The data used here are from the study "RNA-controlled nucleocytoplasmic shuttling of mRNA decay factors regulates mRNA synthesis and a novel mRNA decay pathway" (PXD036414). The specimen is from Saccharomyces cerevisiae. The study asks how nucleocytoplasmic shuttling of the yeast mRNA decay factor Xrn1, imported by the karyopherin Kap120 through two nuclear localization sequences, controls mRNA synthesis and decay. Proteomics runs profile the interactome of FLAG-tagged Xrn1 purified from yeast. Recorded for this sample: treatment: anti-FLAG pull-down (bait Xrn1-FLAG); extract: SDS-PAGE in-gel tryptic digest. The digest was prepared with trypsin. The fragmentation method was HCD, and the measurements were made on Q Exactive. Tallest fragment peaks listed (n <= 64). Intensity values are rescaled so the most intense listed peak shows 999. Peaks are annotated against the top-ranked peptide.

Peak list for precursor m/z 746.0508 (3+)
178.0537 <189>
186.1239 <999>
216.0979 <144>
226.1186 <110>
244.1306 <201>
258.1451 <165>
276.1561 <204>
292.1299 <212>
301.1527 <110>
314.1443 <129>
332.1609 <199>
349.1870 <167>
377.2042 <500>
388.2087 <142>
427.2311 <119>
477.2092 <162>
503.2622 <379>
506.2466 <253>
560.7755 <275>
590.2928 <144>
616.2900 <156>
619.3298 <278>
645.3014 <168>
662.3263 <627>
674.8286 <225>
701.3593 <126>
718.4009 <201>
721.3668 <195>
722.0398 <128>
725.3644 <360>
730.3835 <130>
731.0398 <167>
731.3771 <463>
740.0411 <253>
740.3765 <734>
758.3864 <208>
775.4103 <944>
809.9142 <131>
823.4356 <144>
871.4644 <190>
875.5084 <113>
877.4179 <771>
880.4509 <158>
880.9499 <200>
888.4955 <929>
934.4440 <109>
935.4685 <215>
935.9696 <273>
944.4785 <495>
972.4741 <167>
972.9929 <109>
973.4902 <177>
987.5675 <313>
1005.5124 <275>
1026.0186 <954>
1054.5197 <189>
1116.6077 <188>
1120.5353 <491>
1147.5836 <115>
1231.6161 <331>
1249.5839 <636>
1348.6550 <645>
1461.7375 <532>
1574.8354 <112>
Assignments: y2 (276.1561), y3 (377.2042), y4 (506.2466), y5 (619.3298), y7 (877.4179), y8 (1005.5124), y8^2+ (503.2622), y9 (1120.5353), y9^2+ (560.7755), y10 (1249.5839), y11 (1348.6550), y11^2+ (674.8286), y12 (1461.7375), y12^2+ (731.3771), y13 (1574.8354), y14^2+ (823.4356), y15^2+ (880.4509), y16^2+ (944.4785), y17^2+ (1026.0186), b2 (349.1870), b5 (662.3263), b6 (775.4103), b6^2+ (388.2087), b7 (888.4955), b8 (987.5675), b9 (1116.6077), b10 (1231.6161), y2-H2O (258.1451), y10-H2O^2+ (616.2900), y16-H2O^2+ (935.4685), y16-NH3^2+ (935.9696), b2-NH3 (332.1609), b5-NH3 (645.3014), b6-NH3 (758.3864), b7-NH3 (871.4644), b16-NH3^2+ (972.4741), prec-H2O^3+ (740.0411), prec-NH3^3+ (740.3765), int. DK (244.1306), int. YQ (292.1299), int. QNA (314.1443), int. QNAI (427.2311), int. YQNA (477.2092), y15^2+ M+1 (880.9499)
Putative IDs:
  K(+57.02)YQNAIIVEDKEELETEK (prob. 0.85)
Modified residues: carbamidomethylation on K1 | Formula: C97H158N24O36 | Theoretical neutral mass: 2235.1271 Da | Bonds covered: 15 of 17 | Species: Saccharomyces cerevisiae | Residues whose order the peaks leave open: E17-K18